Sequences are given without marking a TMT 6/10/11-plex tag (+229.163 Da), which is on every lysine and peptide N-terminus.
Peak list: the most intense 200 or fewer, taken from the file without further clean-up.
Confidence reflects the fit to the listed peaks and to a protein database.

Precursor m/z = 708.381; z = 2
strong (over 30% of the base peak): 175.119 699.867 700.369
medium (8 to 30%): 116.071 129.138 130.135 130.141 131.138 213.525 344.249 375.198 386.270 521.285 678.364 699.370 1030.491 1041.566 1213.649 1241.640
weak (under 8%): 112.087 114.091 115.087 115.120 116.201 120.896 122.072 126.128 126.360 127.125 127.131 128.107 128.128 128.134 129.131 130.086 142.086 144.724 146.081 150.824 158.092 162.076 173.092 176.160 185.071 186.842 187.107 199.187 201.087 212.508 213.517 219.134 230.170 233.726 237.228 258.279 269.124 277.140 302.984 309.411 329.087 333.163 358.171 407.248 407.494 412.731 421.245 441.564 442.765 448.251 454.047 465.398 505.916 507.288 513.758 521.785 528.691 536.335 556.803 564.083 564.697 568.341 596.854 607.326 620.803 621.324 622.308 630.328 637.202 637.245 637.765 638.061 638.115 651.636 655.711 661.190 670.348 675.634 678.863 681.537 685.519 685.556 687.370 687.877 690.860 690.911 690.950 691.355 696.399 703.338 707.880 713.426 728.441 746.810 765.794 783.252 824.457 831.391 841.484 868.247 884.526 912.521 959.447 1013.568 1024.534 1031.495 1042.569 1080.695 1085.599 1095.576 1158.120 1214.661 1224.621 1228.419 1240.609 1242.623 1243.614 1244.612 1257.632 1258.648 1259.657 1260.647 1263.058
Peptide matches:
  RAQQQAEAER 0.99
Mods: only the fixed ones
Intensity explained: 62%
Bonds covered: 9 of 9
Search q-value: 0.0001
Protein: Plectin (PLEC, A0A9L0RSR0)
Protein's organism: Equus caballus
Residues whose order the peaks leave open: none
Assignments:
m/z 699.867: precursor-NH3++
m/z 175.119: y1
m/z 700.369: precursor-NH3++ isotope
m/z 1030.491: y9
m/z 375.198: y3
m/z 130.135: tag reporter
m/z 1241.640: b9
m/z 1213.649: a9
m/z 521.285: b7++
m/z 130.141: tag reporter
m/z 1041.566: b7
m/z 386.270: b1
m/z 699.370: precursor-H2O++
m/z 129.138: tag reporter
m/z 131.138: tag reporter
m/z 128.134: tag reporter
m/z 127.125: tag reporter
m/z 621.324: b9++
m/z 556.803: b8++
m/z 1013.568: a7
m/z 127.131: tag reporter
m/z 158.092: y1-NH3
m/z 129.131: tag reporter
m/z 128.128: tag reporter
m/z 112.087: immonium R-NH3
m/z 230.170: cleaved tag
m/z 521.785: b7++ isotope
m/z 824.457: b5-NH3
m/z 1024.534: b7-NH3
m/z 568.341: b3-NH3
m/z 126.128: tag reporter
m/z 358.171: y3-NH3
m/z 421.245: b5++
m/z 831.391: y7
m/z 201.087: int(AE)
m/z 173.092: int(AE-CO)
m/z 1214.661: a9 isotope
m/z 696.399: b4-NH3
m/z 884.526: a6
m/z 1031.495: y9 isotope
m/z 912.521: b6
m/z 1095.576: b8-NH3
m/z 841.484: b5
m/z 1042.569: b7 isotope
m/z 703.338: y6
m/z 959.447: y8
m/z 713.426: b4
m/z 448.251: b6-NH3++
m/z 1224.621: b9-NH3
m/z 412.731: b5-NH3++

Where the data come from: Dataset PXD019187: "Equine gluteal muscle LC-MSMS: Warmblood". Biological source: Equus caballus. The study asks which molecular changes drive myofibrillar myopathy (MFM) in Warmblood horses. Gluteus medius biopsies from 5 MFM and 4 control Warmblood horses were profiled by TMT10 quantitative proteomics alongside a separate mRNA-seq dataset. The sample: strain: Warmblood; material: gluteus medius muscle; mixed groups: myofibrillar myopathy and control horses in one TMT10 set; extract: RIPA buffer protein extract, tryptic peptides. Cleavage enzyme: trypsin. Acquisition instrument: Q Exactive HF.